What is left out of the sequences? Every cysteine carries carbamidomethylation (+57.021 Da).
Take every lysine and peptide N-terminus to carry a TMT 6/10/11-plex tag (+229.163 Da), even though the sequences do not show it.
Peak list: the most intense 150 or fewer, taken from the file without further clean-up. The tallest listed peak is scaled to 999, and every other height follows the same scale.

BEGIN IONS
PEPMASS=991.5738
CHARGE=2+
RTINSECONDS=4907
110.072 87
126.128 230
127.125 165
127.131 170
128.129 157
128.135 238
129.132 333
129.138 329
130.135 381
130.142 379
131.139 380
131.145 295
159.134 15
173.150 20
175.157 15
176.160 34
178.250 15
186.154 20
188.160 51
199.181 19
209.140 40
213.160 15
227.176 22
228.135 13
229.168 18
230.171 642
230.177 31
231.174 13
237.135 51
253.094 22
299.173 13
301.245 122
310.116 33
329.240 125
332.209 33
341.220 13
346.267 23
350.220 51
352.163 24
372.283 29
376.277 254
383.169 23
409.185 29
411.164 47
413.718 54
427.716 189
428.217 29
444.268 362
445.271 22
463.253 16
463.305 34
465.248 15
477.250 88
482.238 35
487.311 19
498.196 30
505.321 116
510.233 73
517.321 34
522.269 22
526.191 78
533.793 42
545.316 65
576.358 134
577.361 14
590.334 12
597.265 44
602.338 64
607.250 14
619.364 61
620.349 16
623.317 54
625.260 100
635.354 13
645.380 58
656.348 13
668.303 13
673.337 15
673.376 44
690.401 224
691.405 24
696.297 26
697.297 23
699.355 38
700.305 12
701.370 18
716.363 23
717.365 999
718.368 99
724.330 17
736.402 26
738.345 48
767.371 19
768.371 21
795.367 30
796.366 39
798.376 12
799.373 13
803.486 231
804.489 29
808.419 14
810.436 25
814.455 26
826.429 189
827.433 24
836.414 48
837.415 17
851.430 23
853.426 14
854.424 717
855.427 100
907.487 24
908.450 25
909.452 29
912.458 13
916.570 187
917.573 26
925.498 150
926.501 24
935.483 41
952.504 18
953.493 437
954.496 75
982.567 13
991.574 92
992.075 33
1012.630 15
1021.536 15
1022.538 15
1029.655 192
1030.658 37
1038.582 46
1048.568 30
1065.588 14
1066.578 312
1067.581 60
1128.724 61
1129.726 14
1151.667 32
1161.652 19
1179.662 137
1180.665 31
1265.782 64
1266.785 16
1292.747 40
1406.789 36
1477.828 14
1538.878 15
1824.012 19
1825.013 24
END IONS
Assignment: VDTGDHVIIINAEK (99%)
Mods: only the fixed ones
Precursor error: +4.1 ppm
Intensity explained: 85%
Source protein: Large ribosomal subunit protein uL13 (rplM, B8FW04)
Location: 48-61
Organism: Desulfitobacterium hafniense
Peptide ends: one end was not made by the enzyme
Stretches of unproven order: none
Assigned peaks: 110.072 immonium H, 126.128 reporter ion, 127.125 reporter ion, 127.131 reporter ion, 128.129 reporter ion, 128.135 reporter ion, 129.132 reporter ion, 129.138 reporter ion, 130.135 reporter ion, 130.142 reporter ion, 131.139 reporter ion, 131.145 reporter ion, 199.181 int(II-CO), 209.140 int(HV-CO), 213.160 int(VI), 227.176 int(II), 228.135 int(IN), 230.171 cleaved tag, 231.174 cleaved tag 13C, 237.135 int(HV), 253.094 int(DH), 299.173 int(INA), 301.245 a1+, 310.116 int(GDH), 329.240 b1+, 341.220 int(IIN), 350.220 int(HVI), 352.163 int(DHV), 376.277 y1+, 409.185 int(GDHV), 411.164 int(TGDH), 428.217 int(INAE), 444.268 b2+, 445.271 b2+ 13C, 463.305 int(HVII), 465.248 int(DHVI), 477.250 b7++, 487.311 y2-H2O+, 505.321 y2+, 517.321 a3+, 533.793 b8++, 545.316 b3+, 576.358 y3+, 577.361 y3+ 13C, 590.334 b9++, 602.338 b4+, 673.376 y4-NH3+, 690.401 y4+, 691.405 y4+ 13C, 699.355 b5-H2O+, 717.365 b5+, 718.368 b5+ 13C, 803.486 y5+, 804.489 y5+ 13C, 826.429 a6+, 827.433 a6+ 13C, 836.414 b6-H2O+, 837.415 b6-H2O+ 13C, 854.424 b6+, 855.427 b6+ 13C, 916.570 y6+, 917.573 y6+ 13C, 925.498 a7+, 926.501 a7+ 13C, 935.483 b7-H2O+, 953.493 b7+, 954.496 b7+ 13C, 982.567 precursor-H2O++, 991.574 precursor++, 992.075 precursor++ 13C, 1012.630 y7-NH3+, 1029.655 y7+, 1030.658 y7+ 13C, 1038.582 a8+, 1048.568 b8-H2O+, 1066.578 b8+, 1067.581 b8+ 13C, 1128.724 y8+, 1129.726 y8+ 13C, 1151.667 a9+, 1161.652 b9-H2O+, 1179.662 b9+, 1180.665 b9+ 13C, 1265.782 y9+, 1266.785 y9+ 13C, 1292.747 b10+, 1406.789 b11+, 1477.828 b12+, 1538.878 y12+

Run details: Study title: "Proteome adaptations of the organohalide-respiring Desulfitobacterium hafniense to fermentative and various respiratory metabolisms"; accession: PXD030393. The sample material stems from Desulfitobacterium hafniense DCB-2. Sample details: strain: DCB-2; material: cells; extract: OFF-Gel peptide fraction; fraction: 02. Digested with trypsin. Run on Orbitrap Fusion Lumos, fragmented with HCD.